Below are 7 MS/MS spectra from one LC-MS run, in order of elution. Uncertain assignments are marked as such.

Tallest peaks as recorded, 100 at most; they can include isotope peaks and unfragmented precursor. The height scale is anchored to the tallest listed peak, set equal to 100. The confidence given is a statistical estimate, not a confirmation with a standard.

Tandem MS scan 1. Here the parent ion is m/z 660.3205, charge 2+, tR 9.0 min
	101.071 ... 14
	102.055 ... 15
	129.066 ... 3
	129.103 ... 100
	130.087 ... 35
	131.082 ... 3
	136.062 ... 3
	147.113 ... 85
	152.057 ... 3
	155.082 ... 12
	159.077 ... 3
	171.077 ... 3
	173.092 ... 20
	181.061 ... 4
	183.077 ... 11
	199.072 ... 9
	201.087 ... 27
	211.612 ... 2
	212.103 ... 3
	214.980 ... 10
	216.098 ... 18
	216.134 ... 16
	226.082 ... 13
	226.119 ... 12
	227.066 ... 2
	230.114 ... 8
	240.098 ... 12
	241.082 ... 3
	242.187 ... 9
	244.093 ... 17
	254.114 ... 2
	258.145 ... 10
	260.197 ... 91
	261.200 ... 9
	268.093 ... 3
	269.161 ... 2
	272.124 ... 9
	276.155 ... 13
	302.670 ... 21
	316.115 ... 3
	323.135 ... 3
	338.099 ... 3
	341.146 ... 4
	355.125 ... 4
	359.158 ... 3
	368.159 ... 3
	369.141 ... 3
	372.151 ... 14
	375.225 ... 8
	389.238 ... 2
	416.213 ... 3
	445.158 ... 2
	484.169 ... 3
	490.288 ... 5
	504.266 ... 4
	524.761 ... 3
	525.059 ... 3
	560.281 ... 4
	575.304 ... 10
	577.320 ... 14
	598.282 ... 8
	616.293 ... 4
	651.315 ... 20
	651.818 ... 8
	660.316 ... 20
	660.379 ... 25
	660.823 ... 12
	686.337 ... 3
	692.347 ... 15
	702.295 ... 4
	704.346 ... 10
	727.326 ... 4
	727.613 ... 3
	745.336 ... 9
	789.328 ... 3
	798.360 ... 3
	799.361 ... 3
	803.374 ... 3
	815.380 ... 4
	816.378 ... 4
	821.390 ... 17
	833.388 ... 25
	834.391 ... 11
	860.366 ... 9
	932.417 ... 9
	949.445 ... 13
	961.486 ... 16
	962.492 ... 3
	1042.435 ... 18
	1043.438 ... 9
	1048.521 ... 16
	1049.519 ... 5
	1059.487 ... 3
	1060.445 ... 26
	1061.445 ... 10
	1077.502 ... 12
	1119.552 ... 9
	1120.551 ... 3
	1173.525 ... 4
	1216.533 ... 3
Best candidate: none found

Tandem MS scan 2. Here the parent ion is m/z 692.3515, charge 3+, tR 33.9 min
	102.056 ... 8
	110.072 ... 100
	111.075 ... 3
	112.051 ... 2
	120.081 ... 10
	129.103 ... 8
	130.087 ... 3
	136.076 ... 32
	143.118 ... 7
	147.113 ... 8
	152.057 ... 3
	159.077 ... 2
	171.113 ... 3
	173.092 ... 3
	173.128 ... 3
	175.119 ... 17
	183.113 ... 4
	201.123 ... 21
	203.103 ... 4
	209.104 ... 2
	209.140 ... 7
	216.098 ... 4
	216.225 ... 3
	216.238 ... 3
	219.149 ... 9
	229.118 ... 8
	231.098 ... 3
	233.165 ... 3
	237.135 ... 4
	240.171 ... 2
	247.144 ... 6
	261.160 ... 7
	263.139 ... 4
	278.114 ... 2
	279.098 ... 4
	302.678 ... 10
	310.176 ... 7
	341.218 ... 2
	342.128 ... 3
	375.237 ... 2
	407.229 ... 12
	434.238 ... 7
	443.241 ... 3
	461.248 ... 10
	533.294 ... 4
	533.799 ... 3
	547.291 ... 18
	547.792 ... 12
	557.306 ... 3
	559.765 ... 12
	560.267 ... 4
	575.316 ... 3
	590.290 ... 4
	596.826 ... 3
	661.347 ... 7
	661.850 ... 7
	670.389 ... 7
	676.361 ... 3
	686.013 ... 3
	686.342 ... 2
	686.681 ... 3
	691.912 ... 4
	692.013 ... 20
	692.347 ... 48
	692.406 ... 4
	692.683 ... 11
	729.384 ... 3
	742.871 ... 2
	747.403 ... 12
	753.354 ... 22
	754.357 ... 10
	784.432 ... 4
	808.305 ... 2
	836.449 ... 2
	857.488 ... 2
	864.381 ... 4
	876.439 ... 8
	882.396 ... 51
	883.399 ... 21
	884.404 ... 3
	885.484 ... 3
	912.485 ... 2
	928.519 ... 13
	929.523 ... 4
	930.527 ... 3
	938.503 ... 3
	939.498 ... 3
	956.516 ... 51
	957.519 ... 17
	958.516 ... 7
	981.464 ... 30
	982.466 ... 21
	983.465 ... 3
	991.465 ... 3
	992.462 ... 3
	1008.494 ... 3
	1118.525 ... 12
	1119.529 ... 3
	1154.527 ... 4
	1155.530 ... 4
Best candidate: ERGITINTAHVEYETANR at M+1, secure
Mods: none
Peaks accounted for: 102.056 a1; 110.072 immonium H; 111.075 immonium H iso1; 136.076 immonium Y; 143.118 internal-GI-CO; 171.113 internal-GI; 173.092 internal-TA; 175.119 y1; 201.123 internal-VE-CO; 203.103 internal-ET-CO; 209.104 internal-AH; 209.140 internal-HV-CO; 216.098 internal-NT; 229.118 internal-VE; 231.098 internal-ET; 237.135 internal-HV; 434.238 b8-H2O(2+); 443.241 b8(2+); 461.248 y4; 547.291 b10(2+); 547.792 b10(2+) iso1; 557.306 b5; 559.765 y9(2+); 560.267 y9(2+) iso1; 590.290 y5; 596.826 b11(2+); 661.347 b12(2+); 661.850 b12(2+) iso1; 670.389 b6; 686.013 precursor-H2O(3+); 686.342 precursor-H2O(3+) iso1; 686.681 precursor-H2O(3+) iso2; 692.013 precursor(3+); 692.347 precursor(3+) iso1; 692.683 precursor(3+) iso2; 753.354 y6; 754.357 y6 iso1; 784.432 b7; 857.488 a8; 864.381 y7-H2O; 882.396 y7; 883.399 y7 iso1; 884.404 y7 iso2; 885.484 b8; 928.519 a9; 929.523 a9 iso1; 930.527 a9 iso2; 938.503 b9-H2O; 939.498 b9-H2O iso1; 956.516 b9; 957.519 b9 iso1; 958.516 b9 iso2; 981.464 y8; 982.466 y8 iso1; 983.465 y8 iso2; 1118.525 y9; 1119.529 y9 iso1

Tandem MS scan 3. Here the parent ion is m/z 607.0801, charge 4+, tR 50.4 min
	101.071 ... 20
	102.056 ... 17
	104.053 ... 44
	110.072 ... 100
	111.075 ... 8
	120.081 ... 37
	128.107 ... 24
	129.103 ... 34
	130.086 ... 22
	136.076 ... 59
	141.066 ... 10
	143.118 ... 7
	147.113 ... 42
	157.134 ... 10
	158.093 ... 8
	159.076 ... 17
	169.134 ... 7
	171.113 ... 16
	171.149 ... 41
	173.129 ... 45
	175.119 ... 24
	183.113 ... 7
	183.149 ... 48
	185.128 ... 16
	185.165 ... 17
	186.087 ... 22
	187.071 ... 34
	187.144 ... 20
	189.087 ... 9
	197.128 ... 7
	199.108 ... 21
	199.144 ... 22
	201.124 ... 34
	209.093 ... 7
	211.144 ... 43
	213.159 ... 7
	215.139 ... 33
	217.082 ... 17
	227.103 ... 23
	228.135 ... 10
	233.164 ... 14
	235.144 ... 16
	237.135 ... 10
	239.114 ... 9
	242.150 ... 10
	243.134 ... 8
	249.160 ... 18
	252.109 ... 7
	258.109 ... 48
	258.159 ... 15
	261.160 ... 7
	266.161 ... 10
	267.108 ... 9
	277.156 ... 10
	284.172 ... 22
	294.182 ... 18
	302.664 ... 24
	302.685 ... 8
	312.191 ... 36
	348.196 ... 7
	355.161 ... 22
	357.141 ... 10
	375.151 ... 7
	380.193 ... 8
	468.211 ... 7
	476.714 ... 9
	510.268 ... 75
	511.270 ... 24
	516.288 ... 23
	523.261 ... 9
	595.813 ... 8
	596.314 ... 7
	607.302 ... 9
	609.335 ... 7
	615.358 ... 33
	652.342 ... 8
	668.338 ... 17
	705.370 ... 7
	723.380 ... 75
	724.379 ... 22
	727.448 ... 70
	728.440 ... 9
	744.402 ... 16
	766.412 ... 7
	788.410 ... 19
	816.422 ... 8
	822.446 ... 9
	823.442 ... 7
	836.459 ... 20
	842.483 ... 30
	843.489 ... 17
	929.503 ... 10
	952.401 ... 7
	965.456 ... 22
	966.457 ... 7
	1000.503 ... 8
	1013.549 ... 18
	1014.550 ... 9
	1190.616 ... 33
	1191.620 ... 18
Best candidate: VTTVHNAVTPLTPEQLNVPEHK at M+1, probable
Mods: none
Peaks accounted for: 101.071 immonium Q; 102.056 immonium E; 110.072 immonium H; 111.075 immonium H iso1; 129.103 y1-H2O; 130.086 y1-NH3; 147.113 y1; 173.129 a2; 183.113 b2-H2O; 201.124 b2; 266.161 y2-H2O; 284.172 y2; 294.182 internal-TPL-H2O; 312.191 internal-TPL; 355.161 internal-PEQ; 510.268 y4; 511.270 y4 iso1; 595.813 y10(2+); 596.314 y10(2+) iso1; 609.335 y5; 652.342 b6; 705.370 b7-H2O; 723.380 b7; 724.379 b7 iso1; 822.446 b8; 823.442 b8 iso1; 836.459 y7; 1190.616 y10; 1191.620 y10 iso1

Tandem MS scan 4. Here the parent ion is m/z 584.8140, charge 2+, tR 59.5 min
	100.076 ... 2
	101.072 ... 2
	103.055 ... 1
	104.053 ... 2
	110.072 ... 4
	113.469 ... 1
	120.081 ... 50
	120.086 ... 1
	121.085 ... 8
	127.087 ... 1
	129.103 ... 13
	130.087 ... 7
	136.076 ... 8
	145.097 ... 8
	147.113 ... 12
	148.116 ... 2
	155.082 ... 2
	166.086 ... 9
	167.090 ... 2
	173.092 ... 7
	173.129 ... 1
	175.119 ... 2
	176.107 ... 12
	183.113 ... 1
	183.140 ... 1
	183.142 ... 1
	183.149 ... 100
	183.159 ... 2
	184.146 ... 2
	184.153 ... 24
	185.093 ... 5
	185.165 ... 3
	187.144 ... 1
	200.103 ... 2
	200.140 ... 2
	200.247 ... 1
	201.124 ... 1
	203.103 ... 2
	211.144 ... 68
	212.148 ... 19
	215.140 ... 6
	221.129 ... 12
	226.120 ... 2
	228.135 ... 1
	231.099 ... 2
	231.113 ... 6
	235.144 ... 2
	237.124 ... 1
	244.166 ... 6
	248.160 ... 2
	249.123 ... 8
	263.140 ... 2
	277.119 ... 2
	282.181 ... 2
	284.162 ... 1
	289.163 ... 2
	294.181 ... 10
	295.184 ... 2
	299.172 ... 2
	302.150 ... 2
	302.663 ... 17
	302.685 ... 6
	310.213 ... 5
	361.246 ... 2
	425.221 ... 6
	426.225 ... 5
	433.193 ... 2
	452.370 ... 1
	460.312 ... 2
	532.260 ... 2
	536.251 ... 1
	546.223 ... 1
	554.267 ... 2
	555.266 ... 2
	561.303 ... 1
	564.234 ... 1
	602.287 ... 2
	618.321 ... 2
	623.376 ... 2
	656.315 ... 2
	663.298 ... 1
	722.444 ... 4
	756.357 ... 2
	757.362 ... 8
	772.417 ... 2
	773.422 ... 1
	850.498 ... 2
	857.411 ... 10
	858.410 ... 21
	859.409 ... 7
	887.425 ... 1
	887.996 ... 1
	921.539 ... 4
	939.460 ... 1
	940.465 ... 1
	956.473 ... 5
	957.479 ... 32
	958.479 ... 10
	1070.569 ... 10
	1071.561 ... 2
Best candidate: PLVTTTEMFK at M+2, secure
Mods: none
Peaks accounted for: 104.053 immonium M; 120.081 immonium F; 121.085 immonium F iso1; 129.103 y1-H2O; 130.087 y1-NH3; 147.113 y1; 148.116 y1 iso1; 173.129 internal-VT-CO; 183.113 internal-VT-H2O; 183.149 a2; 184.153 a2 iso1; 185.093 internal-TT-H2O; 201.124 internal-VT; 203.103 internal-TT; 211.144 b2; 212.148 b2 iso1; 231.099 internal-TE; 294.181 y2; 295.184 y2 iso1; 310.213 b3; 425.221 y3; 433.193 internal-TTTE; 536.251 y4-H2O; 554.267 y4; 555.266 y4 iso1; 756.357 y6; 757.362 y6 iso1; 857.411 y7; 858.410 y7 iso1; 859.409 y7 iso2; 939.460 y8-NH3; 940.465 y8-NH3 iso1; 956.473 y8; 957.479 y8 iso1; 958.479 y8 iso2

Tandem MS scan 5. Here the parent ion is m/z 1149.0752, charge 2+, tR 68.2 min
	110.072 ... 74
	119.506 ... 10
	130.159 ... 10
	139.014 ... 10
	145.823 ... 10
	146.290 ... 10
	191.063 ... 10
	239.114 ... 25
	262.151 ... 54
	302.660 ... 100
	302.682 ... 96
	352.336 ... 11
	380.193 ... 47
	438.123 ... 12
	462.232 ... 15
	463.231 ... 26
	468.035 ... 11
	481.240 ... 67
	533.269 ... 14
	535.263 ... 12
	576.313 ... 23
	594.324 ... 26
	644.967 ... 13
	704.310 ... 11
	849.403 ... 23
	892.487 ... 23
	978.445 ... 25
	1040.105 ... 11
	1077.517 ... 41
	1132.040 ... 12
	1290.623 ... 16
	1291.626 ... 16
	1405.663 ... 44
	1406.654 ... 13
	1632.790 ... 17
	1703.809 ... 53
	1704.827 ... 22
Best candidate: LEHTIANLDNSAENLQAAESR at M+1, uncertain; else LEHTIANLDNASENLQAAESR at M+1, uncertain
The fragments do not clearly separate these candidates.
Peaks accounted for for the leading candidate: 110.072 immonium H; 262.151 y2; 380.193 b3; 462.232 y4; 463.231 b4-H2O; 481.240 b4; 533.269 y5; 576.313 b5-H2O; 594.324 b5; 892.487 b8

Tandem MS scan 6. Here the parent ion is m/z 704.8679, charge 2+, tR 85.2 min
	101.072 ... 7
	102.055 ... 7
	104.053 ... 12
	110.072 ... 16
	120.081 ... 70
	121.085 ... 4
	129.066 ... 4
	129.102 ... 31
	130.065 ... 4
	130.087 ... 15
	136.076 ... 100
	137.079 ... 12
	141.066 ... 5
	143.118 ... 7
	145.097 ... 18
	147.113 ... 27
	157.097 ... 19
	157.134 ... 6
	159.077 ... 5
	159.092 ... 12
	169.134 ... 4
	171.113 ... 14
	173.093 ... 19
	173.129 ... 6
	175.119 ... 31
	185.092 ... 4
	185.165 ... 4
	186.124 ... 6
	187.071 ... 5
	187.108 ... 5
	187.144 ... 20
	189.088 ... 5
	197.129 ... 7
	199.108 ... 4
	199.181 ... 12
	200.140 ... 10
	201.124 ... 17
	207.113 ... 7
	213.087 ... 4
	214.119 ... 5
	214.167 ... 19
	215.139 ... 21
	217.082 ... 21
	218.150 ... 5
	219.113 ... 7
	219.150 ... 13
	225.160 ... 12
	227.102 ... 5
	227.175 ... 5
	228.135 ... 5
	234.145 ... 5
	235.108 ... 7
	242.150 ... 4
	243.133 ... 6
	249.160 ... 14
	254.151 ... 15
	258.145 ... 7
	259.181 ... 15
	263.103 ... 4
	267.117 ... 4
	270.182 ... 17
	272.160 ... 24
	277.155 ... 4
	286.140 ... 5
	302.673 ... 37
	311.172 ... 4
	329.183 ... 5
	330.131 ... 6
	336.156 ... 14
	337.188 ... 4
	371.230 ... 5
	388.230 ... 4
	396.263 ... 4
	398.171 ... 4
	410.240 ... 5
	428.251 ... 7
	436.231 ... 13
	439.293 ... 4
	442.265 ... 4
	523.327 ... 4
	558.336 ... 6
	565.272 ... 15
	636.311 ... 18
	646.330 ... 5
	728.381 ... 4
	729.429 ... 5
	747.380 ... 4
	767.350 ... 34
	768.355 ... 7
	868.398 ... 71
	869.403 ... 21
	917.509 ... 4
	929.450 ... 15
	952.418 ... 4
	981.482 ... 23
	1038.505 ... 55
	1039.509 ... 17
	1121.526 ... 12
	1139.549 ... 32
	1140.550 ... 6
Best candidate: VGLTGLTMAENFR, favoured
Peaks accounted for: 102.055 immonium E; 104.053 immonium M; 120.081 immonium F; 121.085 immonium F iso1; 129.102 a2; 157.097 b2; 175.119 y1; 254.151 internal-GLT-H2O; 270.182 b3; 272.160 internal-GLT; 329.183 internal-GLTG; 371.230 b4; 410.240 b5-H2O; 428.251 b5; 436.231 y3; 523.327 b6-H2O; 565.272 y4; 636.311 y5; 646.330 y12-H2O(2+); 767.350 y6; 768.355 y6 iso1; 868.398 y7; 869.403 y7 iso1; 981.482 y8; 1038.505 y9; 1039.509 y9 iso1; 1139.549 y10; 1140.550 y10 iso1

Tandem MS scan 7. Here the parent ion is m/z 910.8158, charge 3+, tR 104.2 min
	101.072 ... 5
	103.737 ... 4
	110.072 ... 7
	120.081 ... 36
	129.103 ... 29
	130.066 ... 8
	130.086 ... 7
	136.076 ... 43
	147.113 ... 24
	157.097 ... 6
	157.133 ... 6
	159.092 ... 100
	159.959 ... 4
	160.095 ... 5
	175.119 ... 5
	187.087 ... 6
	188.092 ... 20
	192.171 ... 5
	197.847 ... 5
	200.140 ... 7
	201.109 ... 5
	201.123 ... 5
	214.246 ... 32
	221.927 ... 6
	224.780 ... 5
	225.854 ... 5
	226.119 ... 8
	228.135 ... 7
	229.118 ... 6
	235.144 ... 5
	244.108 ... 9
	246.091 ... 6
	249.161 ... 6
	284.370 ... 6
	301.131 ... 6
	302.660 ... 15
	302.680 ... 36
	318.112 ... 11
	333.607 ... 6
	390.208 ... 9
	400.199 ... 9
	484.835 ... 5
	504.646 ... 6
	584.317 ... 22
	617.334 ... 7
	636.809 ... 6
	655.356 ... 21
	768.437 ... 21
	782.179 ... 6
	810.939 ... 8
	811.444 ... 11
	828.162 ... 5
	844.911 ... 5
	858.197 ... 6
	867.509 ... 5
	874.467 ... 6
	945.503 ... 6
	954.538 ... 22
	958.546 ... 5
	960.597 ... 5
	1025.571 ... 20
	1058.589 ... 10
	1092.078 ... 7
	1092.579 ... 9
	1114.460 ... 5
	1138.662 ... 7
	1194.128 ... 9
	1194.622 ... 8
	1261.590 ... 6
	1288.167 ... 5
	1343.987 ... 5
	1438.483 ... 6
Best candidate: GVWGFNGTERPGAVYLASVLATHAQK at M+1, probable
Mods: none
Peaks accounted for: 101.072 immonium Q; 110.072 immonium H; 120.081 immonium F; 129.103 a2; 130.086 y1-NH3; 136.076 immonium Y; 147.113 y1; 157.097 b2; 159.092 immonium W; 160.095 immonium W iso1; 226.119 internal-PGA; 228.135 internal-GAV; 244.108 internal-WG; 400.199 b4; 584.317 y5; 655.356 y6; 768.437 y7; 867.509 y8; 954.538 y9; 1025.571 y10; 1092.078 y21(2+); 1092.579 y21(2+) iso1; 1138.662 y11; 1194.128 y23(2+); 1194.622 y23(2+) iso1

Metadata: Peptides were produced with trypsin as the protease. Which instrument and fragmentation? Q Exactive HF and HCD.